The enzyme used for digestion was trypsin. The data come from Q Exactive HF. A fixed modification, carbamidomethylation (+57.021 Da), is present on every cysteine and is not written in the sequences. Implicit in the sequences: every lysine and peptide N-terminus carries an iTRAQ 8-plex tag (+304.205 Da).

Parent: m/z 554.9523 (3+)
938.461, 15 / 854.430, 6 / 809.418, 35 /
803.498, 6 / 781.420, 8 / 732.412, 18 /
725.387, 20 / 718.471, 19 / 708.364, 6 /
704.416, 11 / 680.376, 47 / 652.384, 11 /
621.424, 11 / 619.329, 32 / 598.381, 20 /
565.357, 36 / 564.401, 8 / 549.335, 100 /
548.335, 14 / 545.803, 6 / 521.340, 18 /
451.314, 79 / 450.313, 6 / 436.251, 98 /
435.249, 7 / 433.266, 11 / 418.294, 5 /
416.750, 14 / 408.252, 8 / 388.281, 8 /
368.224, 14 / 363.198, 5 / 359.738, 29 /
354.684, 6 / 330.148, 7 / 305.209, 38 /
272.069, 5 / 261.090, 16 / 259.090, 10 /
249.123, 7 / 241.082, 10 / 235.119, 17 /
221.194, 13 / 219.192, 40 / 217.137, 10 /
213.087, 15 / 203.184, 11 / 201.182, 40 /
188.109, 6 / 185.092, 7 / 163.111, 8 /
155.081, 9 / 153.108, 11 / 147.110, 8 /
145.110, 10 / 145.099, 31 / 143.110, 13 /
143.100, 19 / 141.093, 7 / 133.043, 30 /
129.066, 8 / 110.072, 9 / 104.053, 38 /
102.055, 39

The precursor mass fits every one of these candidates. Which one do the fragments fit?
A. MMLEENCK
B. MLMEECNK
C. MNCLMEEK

Result: B, MLMEECNK.

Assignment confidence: 99%
Matched peaks:
451.314,y1 +K
565.357,y2 +N
725.387,y3 +C
363.198,y3^2
854.430,y4 +E
436.251,b1 +M
549.335,b2 +L
680.376,b3 +M
809.418,b4 +E
938.461,b5 +E
548.335,y2-17
708.364,y3-17
354.684,y3-17^2
408.252,a1
521.340,a2
652.384,a3
781.420,a4
241.082,EE-18 internal
259.090,EE internal
261.090,ME internal
102.055,imm(E)
104.053,imm(M)
133.043,imm(C(cam))
305.209,whole tag